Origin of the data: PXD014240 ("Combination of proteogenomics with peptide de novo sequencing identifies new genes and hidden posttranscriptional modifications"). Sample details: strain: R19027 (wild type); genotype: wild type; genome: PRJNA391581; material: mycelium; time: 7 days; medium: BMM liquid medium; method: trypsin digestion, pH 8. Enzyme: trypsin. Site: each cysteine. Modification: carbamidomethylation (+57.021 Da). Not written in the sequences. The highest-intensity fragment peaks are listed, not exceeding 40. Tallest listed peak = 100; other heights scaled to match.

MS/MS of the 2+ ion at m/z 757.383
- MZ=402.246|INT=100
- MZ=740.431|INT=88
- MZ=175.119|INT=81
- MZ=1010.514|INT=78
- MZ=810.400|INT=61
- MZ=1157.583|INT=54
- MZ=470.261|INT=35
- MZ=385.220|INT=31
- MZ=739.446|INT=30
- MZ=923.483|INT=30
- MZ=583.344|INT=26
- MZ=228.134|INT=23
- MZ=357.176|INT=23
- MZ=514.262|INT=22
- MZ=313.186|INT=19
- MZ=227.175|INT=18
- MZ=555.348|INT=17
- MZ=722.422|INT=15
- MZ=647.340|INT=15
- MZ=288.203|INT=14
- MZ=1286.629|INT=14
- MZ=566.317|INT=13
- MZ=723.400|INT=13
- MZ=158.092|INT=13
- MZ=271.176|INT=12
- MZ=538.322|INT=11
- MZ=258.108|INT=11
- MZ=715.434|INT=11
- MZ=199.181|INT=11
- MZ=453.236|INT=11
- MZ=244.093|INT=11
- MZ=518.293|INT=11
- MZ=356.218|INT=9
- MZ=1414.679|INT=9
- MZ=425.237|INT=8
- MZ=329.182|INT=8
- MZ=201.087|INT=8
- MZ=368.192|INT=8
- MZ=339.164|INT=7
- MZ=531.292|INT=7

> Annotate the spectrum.
175.119 → y1 +R
518.293 → y4 +ELT
647.340 → y5 +E
810.400 → y6 +Y
923.483 → y7 +I
1010.514 → y8 +S
1157.583 → y9 +F
1286.629 → y10 +E
1414.679 → y12 +GA
228.134 → b3 +VGA
357.176 → b4 +E
158.092 → y1-NH3
453.236 → y7-H2O^2+
339.164 → b4-H2O
329.182 → a4
201.087 → internal-AE
258.108 → internal-GAE

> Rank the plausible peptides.
1) VGAEFSIYEELTR, very strong, 98%

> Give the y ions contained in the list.
y1, y4, y5, y6, y7, y8, y9, y10 and y12.